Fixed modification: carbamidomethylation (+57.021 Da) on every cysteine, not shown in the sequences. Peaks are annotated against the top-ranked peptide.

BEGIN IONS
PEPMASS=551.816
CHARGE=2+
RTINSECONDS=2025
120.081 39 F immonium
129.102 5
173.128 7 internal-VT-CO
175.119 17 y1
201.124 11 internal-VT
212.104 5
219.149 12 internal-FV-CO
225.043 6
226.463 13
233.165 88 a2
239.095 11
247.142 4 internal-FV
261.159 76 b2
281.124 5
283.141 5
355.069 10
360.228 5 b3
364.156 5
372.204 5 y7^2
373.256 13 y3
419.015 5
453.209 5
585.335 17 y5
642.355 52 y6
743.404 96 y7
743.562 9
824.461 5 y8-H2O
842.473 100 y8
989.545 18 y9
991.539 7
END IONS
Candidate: IFVTGPDVVR
Confidence: 99%
Formula: C51H83N13O14
Calculated monoisotopic mass: 1101.6182 Da
Intensity explained: 86%
Measured neutral mass: 1101.617 Da
Order taken from the database: P6-D7

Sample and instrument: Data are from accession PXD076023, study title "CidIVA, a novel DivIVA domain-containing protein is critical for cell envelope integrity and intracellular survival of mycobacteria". Sample details: organism: Mycobacterium smegmatis; material: cell lysate immunoprecipitate; treatment: anti-FLAG pull-down; time: 12 h growth. The protein sample was treated with trypsin for digestion. These are HCD spectra acquired on orbitrap.